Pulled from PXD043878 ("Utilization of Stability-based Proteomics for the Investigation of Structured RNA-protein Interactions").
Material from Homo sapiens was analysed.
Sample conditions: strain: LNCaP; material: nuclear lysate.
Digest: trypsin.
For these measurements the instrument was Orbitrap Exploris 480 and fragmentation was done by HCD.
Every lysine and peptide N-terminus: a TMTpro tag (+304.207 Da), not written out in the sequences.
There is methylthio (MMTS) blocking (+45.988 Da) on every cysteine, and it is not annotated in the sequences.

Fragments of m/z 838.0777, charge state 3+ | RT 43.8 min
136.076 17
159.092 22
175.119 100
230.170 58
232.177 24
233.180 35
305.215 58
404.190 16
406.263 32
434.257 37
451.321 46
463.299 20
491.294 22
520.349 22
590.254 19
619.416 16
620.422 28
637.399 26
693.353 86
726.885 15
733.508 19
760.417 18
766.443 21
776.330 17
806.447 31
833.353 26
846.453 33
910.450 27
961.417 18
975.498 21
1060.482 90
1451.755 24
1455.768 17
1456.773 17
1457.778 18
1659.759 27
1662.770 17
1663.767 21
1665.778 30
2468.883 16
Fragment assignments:
immonium W: 159.092
y1+: 175.119
intact tag: 305.215
y3+: 404.190
a1+: 463.299
b1+: 491.294
y5+: 590.254
b3+: 693.353
b7++: 726.885
int(DPDK): 760.417
y6+: 776.330
y7+: 833.353
y13++: 910.450
y8+: 961.417
y9+: 1060.482
Matches:
- WSDPDKDVQGWGENDR 99%
Mods: only the fixed ones
Formula: C97[13C]14H164N26[15N]4O36
Monoisotopic mass: 2511.2276 Da
Mass error: -6.5 ppm
Bond coverage: 9 of 15
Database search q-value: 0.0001
Order taken from the database: S2-D3, P4-D7, G12-E13, N14-D15